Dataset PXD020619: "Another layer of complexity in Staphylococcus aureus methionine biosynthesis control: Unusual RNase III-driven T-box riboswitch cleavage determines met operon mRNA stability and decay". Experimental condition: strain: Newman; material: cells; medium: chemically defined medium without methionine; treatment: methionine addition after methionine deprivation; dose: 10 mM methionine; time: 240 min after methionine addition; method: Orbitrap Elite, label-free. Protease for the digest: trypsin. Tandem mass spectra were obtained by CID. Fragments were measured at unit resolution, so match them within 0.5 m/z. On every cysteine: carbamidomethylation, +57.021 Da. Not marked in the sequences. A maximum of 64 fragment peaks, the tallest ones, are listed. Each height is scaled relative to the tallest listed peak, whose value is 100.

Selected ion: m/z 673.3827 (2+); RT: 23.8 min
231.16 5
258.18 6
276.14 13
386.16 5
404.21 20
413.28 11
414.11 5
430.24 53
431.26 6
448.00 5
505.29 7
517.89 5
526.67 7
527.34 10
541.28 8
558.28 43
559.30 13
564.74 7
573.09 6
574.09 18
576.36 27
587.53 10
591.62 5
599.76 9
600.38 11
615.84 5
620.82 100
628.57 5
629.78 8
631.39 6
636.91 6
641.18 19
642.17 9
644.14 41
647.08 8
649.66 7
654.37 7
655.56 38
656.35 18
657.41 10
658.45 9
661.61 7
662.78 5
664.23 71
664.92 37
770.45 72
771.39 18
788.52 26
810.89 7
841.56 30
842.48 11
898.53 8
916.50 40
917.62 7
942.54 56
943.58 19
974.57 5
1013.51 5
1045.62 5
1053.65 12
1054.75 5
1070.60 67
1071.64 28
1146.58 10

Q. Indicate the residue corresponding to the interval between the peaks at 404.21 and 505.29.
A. They sit 101.08 apart, and that matches threonine (T) (residue mass 101.05).

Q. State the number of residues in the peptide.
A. 12 amino acid residues.

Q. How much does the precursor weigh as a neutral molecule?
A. Neutral mass = 2 × (m/z − 1.00728) = 1344.751 Da.

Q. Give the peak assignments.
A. y4 = 430.24, y5 +Q = 558.28, y7 +VI = 770.45, y8 +A = 841.56, y9 +T = 942.54, y10 +Q = 1070.60, y11^2+ +K = 599.76, b3 +FKQ = 404.21, b4 +T = 505.29, b5 +A = 576.36, b7 +VI = 788.52, b8 +Q = 916.50, b9 +P = 1013.51, y4-17 = 413.28, y5-17 = 541.28, y6-17 = 654.37, b3-18 = 386.16, b8-18 = 898.53, y2 or b2 = 276.14, b10-17 or y10-17 = 1053.65, precursor-18^2+ = 664.23, y4 M+1 = 431.26, y8 M+1 = 842.48, b8 M+1 = 917.62, y9 M+1 = 943.58, y10 M+1 = 1071.64

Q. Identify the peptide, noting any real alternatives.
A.
#1 FKQTAVIQPGTR, secure

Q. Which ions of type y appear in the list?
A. y4, y5, y7, y8, y9, y10 and y11.

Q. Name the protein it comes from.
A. 2',3'-cyclic-nucleotide 2'-phosphodiesterase (NWMN_0088, A0A0H3K6B3), residues 242 to 253.